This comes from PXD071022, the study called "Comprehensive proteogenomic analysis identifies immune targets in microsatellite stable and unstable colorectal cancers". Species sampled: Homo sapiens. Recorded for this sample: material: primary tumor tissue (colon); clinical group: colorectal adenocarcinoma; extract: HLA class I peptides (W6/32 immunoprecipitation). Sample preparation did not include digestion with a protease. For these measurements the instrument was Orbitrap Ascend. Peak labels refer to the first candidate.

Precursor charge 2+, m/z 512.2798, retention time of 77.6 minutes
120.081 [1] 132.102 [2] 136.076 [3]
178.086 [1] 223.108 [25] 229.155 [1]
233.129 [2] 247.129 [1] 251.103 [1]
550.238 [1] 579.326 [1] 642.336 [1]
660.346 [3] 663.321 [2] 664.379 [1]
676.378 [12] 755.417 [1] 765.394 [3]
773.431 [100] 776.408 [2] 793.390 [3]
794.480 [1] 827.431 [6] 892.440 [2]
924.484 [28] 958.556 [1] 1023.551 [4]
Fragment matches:
m/z 120.081: immonium F
m/z 132.102: y1
m/z 136.076: immonium Y
m/z 827.431: y7
m/z 924.484: y8
m/z 1023.551: p
Best hit: VPYEKGFAL, confident
Mods: none | Chemical formula: C50H74N10O13 | Precursor error: +1.3 ppm | Explained intensity: 21% | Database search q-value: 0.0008 | Protein match: Leukotriene A-4 hydrolase (LTA4H, P09960) | Residues: 382-390 | Protein's organism: Homo sapiens | Observed mass: 1022.545 Da | Order not shown by the fragments: Y3-A8